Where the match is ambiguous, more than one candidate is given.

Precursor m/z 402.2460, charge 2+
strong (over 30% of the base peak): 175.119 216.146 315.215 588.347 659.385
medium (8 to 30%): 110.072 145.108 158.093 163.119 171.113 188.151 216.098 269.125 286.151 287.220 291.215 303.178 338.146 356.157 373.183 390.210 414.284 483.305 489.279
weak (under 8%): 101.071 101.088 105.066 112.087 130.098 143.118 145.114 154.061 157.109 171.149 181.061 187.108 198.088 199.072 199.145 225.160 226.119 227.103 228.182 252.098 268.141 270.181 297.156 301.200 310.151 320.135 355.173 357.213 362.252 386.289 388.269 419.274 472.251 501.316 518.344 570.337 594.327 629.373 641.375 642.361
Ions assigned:
| m/z | ion |
|---|---|
| 112.087 | Imm-R-NH3 |
| 145.108 | whole tag |
| 157.109 | y1-H2O |
| 158.093 | y1-NH3 |
| 175.119 | y1 |
| 188.151 | a1 |
| 216.146 | b1 |
| 286.151 | y3-NH3 |
| 303.178 | y3 |
| 357.213 | int. ATLA |
| 483.305 | b4-H2O |
| 501.316 | b4 |
| 570.337 | y6-H2O |
| 588.347 | y6 |
| 629.373 | b6 |
Candidates: {"[iTRAQ4plex]-AATLAGR": "low, 55%", "something unlisted": "low, 45%"}

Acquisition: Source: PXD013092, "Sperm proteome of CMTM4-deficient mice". organism=Mus musculus. Conditions of this sample: material: sperm; itraq mix: Cmtm4 knockout and wild type. Digestion was done with trypsin. The spectra were recorded on Q Exactive.